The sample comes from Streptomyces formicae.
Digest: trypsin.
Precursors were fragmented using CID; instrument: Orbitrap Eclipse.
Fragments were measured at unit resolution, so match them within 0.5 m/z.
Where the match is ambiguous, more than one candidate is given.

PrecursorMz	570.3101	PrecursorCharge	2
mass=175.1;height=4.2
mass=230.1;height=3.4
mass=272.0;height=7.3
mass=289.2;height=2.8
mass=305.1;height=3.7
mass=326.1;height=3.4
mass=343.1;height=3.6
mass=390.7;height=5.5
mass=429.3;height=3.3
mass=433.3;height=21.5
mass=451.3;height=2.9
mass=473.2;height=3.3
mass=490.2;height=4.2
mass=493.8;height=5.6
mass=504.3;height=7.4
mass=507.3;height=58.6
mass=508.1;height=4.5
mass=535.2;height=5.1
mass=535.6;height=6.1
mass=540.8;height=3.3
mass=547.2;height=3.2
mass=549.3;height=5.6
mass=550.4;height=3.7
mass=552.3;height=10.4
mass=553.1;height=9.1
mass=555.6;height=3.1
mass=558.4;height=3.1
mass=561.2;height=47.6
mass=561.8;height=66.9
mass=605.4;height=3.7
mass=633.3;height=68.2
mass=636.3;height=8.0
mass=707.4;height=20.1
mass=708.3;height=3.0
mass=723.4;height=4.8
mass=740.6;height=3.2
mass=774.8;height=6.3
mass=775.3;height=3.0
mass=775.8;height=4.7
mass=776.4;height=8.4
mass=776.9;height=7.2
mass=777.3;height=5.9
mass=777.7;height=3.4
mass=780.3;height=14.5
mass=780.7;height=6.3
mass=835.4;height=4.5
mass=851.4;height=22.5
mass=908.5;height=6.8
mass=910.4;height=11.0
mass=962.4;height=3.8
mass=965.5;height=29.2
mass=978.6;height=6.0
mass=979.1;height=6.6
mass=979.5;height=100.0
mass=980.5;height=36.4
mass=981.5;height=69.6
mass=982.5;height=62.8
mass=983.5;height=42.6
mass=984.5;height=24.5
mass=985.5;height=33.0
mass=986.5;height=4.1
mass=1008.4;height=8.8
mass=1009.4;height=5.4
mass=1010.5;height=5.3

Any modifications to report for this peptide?
Yes. Mods: a TMTpro tag on the N-terminus.

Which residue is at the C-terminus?
Arginine, symbol R.

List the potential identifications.
[TMTpro]-QAEFANR
Confidence in the match: 99%

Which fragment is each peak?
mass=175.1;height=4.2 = y1
mass=230.1;height=3.4 = ?
mass=272.0;height=7.3 = ?
mass=289.2;height=2.8 = y2
mass=305.1;height=3.7 = ?
mass=326.1;height=3.4 = ?
mass=343.1;height=3.6 = y3-NH3
mass=390.7;height=5.5 = ?
mass=429.3;height=3.3 = ?
mass=433.3;height=21.5 = b1
mass=451.3;height=2.9 = ?
mass=473.2;height=3.3 = ?
mass=490.2;height=4.2 = y4-NH3
mass=493.8;height=5.6 = ?
mass=504.3;height=7.4 = b2
mass=507.3;height=58.6 = y4
mass=508.1;height=4.5 = y4 M+1
mass=535.2;height=5.1 = ?
mass=535.6;height=6.1 = ?
mass=540.8;height=3.3 = ?
mass=547.2;height=3.2 = ?
mass=549.3;height=5.6 = ?
mass=550.4;height=3.7 = ?
mass=552.3;height=10.4 = ?
mass=553.1;height=9.1 = ?
mass=555.6;height=3.1 = ?
mass=558.4;height=3.1 = ?
mass=561.2;height=47.6 = precursor-H2O(2+)
mass=561.8;height=66.9 = ?
mass=605.4;height=3.7 = a3
mass=633.3;height=68.2 = b3
mass=636.3;height=8.0 = y5
mass=707.4;height=20.1 = y6
mass=708.3;height=3.0 = y6 M+1
mass=723.4;height=4.8 = ?
mass=740.6;height=3.2 = ?
mass=774.8;height=6.3 = ?
mass=775.3;height=3.0 = ?
mass=775.8;height=4.7 = ?
mass=776.4;height=8.4 = ?
mass=776.9;height=7.2 = ?
mass=777.3;height=5.9 = ?
mass=777.7;height=3.4 = ?
mass=780.3;height=14.5 = b4
mass=780.7;height=6.3 = ?
mass=835.4;height=4.5 = ?
mass=851.4;height=22.5 = b5
mass=908.5;height=6.8 = ?
mass=910.4;height=11.0 = ?
mass=962.4;height=3.8 = ?
mass=965.5;height=29.2 = b6
mass=978.6;height=6.0 = ?
mass=979.1;height=6.6 = ?
mass=979.5;height=100.0 = ?
mass=980.5;height=36.4 = ?
mass=981.5;height=69.6 = ?
mass=982.5;height=62.8 = ?
mass=983.5;height=42.6 = ?
mass=984.5;height=24.5 = ?
mass=985.5;height=33.0 = ?
mass=986.5;height=4.1 = ?
mass=1008.4;height=8.8 = ?
mass=1009.4;height=5.4 = ?
mass=1010.5;height=5.3 = ?

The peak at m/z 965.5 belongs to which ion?
m/z 965.5 is assigned as b6, that is, the first 6 residues (QAEFAN), charge 1+.

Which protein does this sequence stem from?
Geranyl diphosphate 2-C-methyltransferase (KY5_0685, A0A291Q2F3), residues 137 to 143.

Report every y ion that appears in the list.
y1, y2, y4, y5 and y6.

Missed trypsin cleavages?
There are none.